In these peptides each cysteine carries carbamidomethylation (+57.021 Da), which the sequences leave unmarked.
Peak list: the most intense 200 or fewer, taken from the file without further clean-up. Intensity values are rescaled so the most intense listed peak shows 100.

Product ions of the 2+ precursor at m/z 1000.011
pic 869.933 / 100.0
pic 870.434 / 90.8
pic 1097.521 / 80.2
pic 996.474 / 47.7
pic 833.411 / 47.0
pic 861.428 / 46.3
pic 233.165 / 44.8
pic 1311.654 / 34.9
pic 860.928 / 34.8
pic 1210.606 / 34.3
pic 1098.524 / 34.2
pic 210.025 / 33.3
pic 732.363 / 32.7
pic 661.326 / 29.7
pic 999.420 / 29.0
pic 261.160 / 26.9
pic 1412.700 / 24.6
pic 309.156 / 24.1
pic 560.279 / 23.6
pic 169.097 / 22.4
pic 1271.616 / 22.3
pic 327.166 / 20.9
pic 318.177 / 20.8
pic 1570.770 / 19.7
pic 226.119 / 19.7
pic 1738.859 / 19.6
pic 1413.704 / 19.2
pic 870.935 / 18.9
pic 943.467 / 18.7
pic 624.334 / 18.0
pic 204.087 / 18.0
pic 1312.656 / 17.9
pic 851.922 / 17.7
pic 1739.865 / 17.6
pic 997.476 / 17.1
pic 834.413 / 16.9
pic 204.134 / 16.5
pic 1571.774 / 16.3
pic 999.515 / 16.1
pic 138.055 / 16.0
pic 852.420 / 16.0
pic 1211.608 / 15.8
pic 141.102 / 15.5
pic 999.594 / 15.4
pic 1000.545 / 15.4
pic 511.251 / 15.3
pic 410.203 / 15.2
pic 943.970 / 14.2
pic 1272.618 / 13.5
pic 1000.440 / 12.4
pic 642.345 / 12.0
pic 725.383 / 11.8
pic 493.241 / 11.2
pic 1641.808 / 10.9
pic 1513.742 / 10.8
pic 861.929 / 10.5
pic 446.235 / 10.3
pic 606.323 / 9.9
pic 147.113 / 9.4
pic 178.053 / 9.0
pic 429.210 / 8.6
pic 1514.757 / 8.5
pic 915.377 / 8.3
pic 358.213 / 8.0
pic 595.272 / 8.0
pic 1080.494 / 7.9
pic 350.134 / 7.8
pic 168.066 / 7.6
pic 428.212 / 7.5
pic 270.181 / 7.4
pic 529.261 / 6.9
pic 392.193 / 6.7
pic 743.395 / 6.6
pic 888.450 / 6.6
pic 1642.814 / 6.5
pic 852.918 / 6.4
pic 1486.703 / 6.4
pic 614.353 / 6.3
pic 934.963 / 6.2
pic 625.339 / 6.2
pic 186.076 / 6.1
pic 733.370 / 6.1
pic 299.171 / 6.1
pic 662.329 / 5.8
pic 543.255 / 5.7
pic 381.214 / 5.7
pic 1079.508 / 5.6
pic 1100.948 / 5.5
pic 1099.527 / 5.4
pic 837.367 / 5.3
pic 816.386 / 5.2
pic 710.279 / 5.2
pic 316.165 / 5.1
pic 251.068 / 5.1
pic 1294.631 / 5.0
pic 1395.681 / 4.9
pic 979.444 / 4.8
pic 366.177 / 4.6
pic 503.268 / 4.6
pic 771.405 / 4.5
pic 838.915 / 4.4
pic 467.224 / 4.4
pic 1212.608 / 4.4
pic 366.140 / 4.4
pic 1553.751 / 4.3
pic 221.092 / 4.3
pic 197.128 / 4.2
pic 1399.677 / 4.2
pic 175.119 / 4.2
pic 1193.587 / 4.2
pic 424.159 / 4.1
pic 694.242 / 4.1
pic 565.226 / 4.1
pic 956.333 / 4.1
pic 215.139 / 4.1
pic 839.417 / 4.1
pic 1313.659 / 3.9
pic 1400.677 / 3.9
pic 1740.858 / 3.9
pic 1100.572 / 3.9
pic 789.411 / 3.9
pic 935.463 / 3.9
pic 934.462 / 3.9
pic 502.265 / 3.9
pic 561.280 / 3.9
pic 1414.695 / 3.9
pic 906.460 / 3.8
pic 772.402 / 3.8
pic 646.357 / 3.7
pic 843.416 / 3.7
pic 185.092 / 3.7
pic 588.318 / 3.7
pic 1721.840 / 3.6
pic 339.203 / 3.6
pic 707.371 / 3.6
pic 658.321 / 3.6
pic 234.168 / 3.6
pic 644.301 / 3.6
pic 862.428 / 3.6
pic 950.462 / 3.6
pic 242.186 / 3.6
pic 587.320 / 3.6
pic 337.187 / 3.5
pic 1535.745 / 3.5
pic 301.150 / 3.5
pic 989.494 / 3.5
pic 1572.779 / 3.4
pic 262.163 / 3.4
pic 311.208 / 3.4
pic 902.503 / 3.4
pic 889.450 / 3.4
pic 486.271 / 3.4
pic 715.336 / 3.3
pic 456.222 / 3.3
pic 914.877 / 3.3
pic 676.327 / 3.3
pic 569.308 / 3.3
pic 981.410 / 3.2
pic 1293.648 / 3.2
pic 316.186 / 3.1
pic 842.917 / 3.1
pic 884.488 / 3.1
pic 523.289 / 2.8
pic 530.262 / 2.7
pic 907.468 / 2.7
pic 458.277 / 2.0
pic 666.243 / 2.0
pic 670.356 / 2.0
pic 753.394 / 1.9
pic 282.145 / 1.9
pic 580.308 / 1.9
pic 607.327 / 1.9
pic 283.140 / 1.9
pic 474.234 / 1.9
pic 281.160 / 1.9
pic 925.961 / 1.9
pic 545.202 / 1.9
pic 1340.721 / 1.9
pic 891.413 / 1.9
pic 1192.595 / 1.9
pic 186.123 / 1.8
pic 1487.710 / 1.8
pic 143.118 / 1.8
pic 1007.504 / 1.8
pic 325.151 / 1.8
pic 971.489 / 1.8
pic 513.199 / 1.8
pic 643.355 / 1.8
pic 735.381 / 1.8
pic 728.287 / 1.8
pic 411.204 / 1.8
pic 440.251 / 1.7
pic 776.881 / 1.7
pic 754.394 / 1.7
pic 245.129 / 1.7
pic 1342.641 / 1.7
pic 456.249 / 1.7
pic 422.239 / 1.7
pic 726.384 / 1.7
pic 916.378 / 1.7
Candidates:
#1 IFPAGTTTLTYTATNQNGK, very high, 99%
Modifications: none
Monoisotopic mass: 1998.0058 Da
Intensity explained: 67%
Bond coverage: 18 of 18
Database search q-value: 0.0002
Precursor neutral mass: 1998.007 Da
Stretches of unproven order: none
Peaks accounted for:
internal PA-CO: 141.102
y1: 147.113
internal PA: 169.097
y2-H2O: 186.123
internal TL-H2O: 197.128
y2: 204.134
internal TL: 215.139
internal PAG: 226.119
a2: 233.165
a2 isotope: 234.168
internal FP: 245.129
b2: 261.160
b2 isotope: 262.163
y3-NH3: 301.150
internal FPA: 316.165
internal TTL: 316.186
y3: 318.177
internal PAGT: 327.166
b3: 358.213
internal PAGTT: 428.212
y4-NH3: 429.210
y4: 446.235
a5: 458.277
b5: 486.271
internal PAGTTT: 529.261
internal PAGTTT isotope: 530.262
y5-NH3: 543.255
y5: 560.279
y5 isotope: 561.280
b6-H2O: 569.308
b6: 587.320
y6-NH3: 644.301
y6: 661.326
y6 isotope: 662.329
b7-H2O: 670.356
y7-NH3: 715.336
y7: 732.363
y7 isotope: 733.370
b8-H2O: 771.405
b8-H2O isotope: 772.402
y15-H2O++: 776.881
b8: 789.411
y8-NH3: 816.386
y8: 833.411
y8 isotope: 834.413
y17-H2O++: 860.928
y17-NH3++: 861.428
y17-NH3++ isotope: 861.929
y17-NH3++ 2nd isotope: 862.428
y17++: 869.933
y17++ isotope: 870.434
y17++ 2nd isotope: 870.935
b9-H2O: 884.488
b9: 902.503
y18-H2O++: 934.462
y18-NH3++: 934.963
y18-NH3++ isotope: 935.463
y18++: 943.467
y18++ isotope: 943.970
y9-NH3: 979.444
y9: 996.474
y9 isotope: 997.476
y10-H2O: 1079.508
y10-NH3: 1080.494
y10: 1097.521
y10 isotope: 1098.524
y10 2nd isotope: 1099.527
y11-H2O: 1192.595
y11-NH3: 1193.587
y11: 1210.606
y11 isotope: 1211.608
y11 2nd isotope: 1212.608
y12-H2O: 1293.648
y12-NH3: 1294.631
y12: 1311.654
y12 isotope: 1312.656
y12 2nd isotope: 1313.659
y13-NH3: 1395.681
y13: 1412.700
y13 isotope: 1413.704
y14: 1513.742
y14 isotope: 1514.757
y15-NH3: 1553.751
y15: 1570.770
y15 isotope: 1571.774
y15 2nd isotope: 1572.779
y16: 1641.808
y16 isotope: 1642.814
y17-NH3: 1721.840
y17: 1738.859
y17 isotope: 1739.865
y17 2nd isotope: 1740.858

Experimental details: Species sampled: Porites lobata. Reciprocal transplant experiment with lobe coral colonies from a polluted nearshore site and a less polluted offshore site, testing whether the populations are locally adapted. Fragments of three colonies per population were back- or cross-transplanted for 30 days (4 origin-by-site treatments) and the coral host proteome was compared. Recorded for this sample: material: coral fragment; extract: host S9 post-mitochondrial protein fraction, tryptic digest. Proteins were proteolysed with trypsin. Spectra were recorded on Q Exactive using HCD fragmentation.